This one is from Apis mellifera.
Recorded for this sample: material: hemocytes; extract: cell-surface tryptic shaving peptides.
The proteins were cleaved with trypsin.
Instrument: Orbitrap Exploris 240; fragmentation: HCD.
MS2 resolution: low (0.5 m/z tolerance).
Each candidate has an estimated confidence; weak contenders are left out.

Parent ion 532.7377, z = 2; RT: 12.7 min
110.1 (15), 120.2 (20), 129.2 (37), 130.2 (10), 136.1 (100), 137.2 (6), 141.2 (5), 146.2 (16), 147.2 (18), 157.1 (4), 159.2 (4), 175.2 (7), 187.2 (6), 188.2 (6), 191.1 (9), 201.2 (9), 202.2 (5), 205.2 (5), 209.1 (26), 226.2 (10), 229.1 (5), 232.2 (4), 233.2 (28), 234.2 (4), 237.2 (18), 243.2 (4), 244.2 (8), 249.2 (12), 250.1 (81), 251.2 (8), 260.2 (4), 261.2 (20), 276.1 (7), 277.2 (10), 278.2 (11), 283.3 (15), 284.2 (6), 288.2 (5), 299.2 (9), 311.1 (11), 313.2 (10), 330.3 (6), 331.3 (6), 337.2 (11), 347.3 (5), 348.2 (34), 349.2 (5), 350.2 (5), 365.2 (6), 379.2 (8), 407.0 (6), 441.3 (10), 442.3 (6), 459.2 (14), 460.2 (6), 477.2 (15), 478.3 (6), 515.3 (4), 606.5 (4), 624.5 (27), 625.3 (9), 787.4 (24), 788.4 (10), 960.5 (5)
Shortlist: {"NYYFESNK": "almost certain, 99%"}
PTMs: none; Theoretical neutral mass: 1063.4611 Da; Error: -0.2 ppm; Intensity explained: 55%; Backbone bonds with an ion: 6 of 7; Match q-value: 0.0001; Source protein: Carboxylic ester hydrolase (Jhe, Q76LA5); Position in protein: 392-399; Precursor neutral mass: 1063.461 Da; Residues whose order the peaks leave open: N1-Y2
Interpreted peaks: [(147.2, "y1"), (261.2, "y2"), (348.2, "y3"), (477.2, "y4"), (624.5, "y5"), (787.4, "y6"), (278.2, "b2"), (441.3, "b3"), (129.2, "y1-18"), (243.2, "y2-18"), (244.2, "y2-17"), (330.3, "y3-18"), (459.2, "y4-18"), (260.2, "b2-18"), (250.1, "a2"), (120.2, "imm. F"), (136.1, "imm. Y"), (478.3, "y4 M+1"), (625.3, "y5 M+1"), (788.4, "y6 M+1")]